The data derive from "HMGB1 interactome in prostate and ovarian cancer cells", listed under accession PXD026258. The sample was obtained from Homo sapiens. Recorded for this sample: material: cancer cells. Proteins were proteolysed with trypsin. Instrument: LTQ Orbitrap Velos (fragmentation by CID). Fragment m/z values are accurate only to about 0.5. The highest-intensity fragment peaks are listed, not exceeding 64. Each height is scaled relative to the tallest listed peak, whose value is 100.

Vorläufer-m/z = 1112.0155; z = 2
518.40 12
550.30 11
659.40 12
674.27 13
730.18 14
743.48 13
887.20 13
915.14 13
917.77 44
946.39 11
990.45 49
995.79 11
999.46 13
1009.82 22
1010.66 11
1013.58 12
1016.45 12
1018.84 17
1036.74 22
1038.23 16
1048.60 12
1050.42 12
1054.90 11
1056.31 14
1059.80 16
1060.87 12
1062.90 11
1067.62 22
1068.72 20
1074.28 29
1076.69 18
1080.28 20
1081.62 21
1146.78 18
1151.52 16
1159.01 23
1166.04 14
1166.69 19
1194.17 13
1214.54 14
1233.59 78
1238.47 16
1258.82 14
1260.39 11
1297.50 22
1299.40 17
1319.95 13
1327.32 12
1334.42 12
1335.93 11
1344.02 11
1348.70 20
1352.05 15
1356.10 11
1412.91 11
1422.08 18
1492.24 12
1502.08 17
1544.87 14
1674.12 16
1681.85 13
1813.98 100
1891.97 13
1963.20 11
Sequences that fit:
* FYVPPTQEDGVDPVEAFAQN - 55%
* something unlisted - 45%
Peak labels:
550.30,y5
990.45,y9
1146.78,y11
1233.59,b11
1348.70,b12
1544.87,b14
1813.98,y17
1891.97,b17
1963.20,b18